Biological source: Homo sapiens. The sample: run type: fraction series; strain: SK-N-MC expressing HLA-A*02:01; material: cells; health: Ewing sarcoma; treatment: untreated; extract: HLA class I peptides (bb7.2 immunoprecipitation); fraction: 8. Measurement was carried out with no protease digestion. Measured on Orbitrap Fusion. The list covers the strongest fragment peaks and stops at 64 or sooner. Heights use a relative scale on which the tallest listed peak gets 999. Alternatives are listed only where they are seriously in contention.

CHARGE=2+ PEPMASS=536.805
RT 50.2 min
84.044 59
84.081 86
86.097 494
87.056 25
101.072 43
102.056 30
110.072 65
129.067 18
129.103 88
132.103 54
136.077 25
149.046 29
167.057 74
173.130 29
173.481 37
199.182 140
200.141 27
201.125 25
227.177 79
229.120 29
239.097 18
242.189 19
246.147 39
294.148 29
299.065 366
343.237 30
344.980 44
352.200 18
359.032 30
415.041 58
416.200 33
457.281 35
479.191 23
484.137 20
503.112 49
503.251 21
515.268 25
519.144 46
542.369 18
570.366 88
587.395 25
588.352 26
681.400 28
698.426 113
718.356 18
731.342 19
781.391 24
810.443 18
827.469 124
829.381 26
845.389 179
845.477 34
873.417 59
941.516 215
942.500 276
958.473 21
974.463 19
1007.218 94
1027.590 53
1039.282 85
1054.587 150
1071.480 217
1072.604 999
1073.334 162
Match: KLTNLQENL, probability 99%
Chemical formula: C46H81N13O16 | Calculated monoisotopic mass: 1071.5924 Da | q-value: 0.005 | From protein: CAP-Gly domain-containing linker protein 1 (CLIP1, P30622) | Organism: Homo sapiens
Fragment matches: y(1) 132.10, y(2) 246.15, y(4) 503.25, b(2) 242.19, b(3) 343.24, b(4) 457.28, b(5) 570.37, b(6) 698.43, b(7) 827.47, b(8) 941.52, y(2)-NH3 229.12, b(6)-NH3 681.40, b(7)-NH3 810.44, a(5) 542.37, parent 1072.60, imm. E-H2O 84.04, imm. K-NH3 84.08, imm. L/I 86.10, imm. N 87.06, imm. Q 101.07, imm. E 102.06
Probable second peptide in the scan: LLNSEVHM[+15.9949]L, charge 2, m/z 536.28; its peaks: b(2) 227.18, y(3) 416.20, y(4) 515.27, y(6) 731.34, y(7) 845.39, y(8) 958.47